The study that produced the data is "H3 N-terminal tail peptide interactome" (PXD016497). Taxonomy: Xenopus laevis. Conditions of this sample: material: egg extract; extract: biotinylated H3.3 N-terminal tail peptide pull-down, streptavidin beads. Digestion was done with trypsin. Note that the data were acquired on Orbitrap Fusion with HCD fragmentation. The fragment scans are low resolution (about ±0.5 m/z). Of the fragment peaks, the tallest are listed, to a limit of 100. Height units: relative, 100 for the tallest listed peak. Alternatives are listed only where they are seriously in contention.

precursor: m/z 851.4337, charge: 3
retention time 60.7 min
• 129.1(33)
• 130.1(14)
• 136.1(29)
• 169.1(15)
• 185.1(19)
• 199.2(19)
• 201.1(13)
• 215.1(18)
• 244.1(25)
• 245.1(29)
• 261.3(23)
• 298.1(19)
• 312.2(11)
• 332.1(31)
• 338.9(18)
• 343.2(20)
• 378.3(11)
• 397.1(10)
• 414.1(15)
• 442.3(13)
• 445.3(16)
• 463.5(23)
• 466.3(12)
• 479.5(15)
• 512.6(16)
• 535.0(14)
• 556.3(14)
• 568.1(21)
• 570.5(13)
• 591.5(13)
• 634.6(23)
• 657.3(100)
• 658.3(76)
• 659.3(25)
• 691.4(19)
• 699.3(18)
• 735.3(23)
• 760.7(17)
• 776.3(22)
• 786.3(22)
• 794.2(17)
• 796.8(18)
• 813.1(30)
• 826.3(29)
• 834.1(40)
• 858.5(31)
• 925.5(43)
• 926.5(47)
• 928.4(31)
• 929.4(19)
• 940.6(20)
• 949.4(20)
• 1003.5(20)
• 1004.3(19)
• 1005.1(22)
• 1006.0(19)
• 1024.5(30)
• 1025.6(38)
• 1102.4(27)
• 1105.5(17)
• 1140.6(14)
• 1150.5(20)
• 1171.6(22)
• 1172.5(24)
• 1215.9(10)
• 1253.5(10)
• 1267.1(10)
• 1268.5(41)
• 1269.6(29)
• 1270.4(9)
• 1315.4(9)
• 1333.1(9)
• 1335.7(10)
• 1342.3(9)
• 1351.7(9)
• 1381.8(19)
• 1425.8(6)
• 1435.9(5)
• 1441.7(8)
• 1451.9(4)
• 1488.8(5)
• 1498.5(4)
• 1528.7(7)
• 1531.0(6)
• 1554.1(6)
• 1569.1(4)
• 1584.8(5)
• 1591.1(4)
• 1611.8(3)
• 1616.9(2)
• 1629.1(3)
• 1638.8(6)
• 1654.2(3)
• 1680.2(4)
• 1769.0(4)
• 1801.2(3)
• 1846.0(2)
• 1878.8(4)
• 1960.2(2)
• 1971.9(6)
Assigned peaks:
m/z 332.1: y4
m/z 445.3: y5
m/z 657.3: y7
m/z 786.3: y8
m/z 928.4: y10
m/z 1171.6: y12
m/z 1528.7: y15
m/z 215.1: b4(2+)
m/z 378.3: b7(2+)
m/z 826.3: b8
m/z 414.1: b8(2+)
m/z 925.5: b9
m/z 463.5: b9(2+)
m/z 1024.5: b10
m/z 570.5: b11(2+)
m/z 1268.5: b12
m/z 1381.8: b13
m/z 691.4: b13(2+)
m/z 813.1: b15(2+)
m/z 244.1: y3-NH3
m/z 1003.5: y20-H2O(2+)
m/z 1878.8: b18-NH3
m/z 129.1: a1 or y1-H2O
m/z 929.4: y10 iso1
m/z 1269.6: b12 iso1
Candidate: RTVATEPAVVDELNEAAEPDLAGGK 99%
Modified residues: none | Formula: C108H178N30O41 | Theoretical neutral mass: 2551.2766 Da | Precursor mass error: +1.1 ppm | Matched intensity: 36% | Backbone bonds with an ion: 13 of 24 | Observed mass: 2551.279 Da